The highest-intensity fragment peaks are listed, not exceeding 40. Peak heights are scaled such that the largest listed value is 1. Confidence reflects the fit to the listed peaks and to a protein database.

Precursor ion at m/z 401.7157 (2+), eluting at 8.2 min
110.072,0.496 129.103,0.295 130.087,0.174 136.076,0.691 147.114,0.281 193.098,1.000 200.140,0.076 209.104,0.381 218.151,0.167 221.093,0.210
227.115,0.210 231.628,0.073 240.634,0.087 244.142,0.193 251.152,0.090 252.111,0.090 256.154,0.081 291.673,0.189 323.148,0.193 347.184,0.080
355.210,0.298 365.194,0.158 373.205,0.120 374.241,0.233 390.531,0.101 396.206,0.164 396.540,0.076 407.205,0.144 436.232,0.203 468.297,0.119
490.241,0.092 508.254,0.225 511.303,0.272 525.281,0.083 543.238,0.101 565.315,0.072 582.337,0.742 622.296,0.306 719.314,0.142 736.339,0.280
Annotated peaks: 147.114 [y1+], 374.241 [y3+], 511.303 [y4+], 256.154 [y4++], 582.337 [y5+], 291.673 [y5++], 373.205 [y6++], 221.093 [b2+], 543.238 [b5+], 129.103 [y1-H2O+], 130.087 [y1-NH3+], 565.315 [y5-NH3+], 193.098 [a2+], 209.104 [int(AH)], 252.111 [int(HN)], 323.148 [int(AHN)], 365.194 [int(HNI)], 436.232 [int(AHNI)], 110.072 [imm. H], 136.076 [imm. Y]
Possible sequences: {"GYAHNIK": "99%"}
Formula: C36H55N11O10
Mass error: +4.4 ppm
Share of listed intensity explained: 67%
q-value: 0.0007
Neutral mass: 801.417 Da
Probably mixed in: SRYTNNLHAK (3+, m/z 401.88): 218.151 [y2+], 244.142 [b2+], 355.210 [y3+], 407.205 [b3+], 468.297 [y4+], 508.254 [b4+], 622.296 [b5+], 736.339 [b6+]

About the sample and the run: Source species: Desulfofundulus sp. TPOSR. Enzyme used for proteolysis: trypsin. These are HCD spectra acquired on Orbitrap Exploris 480.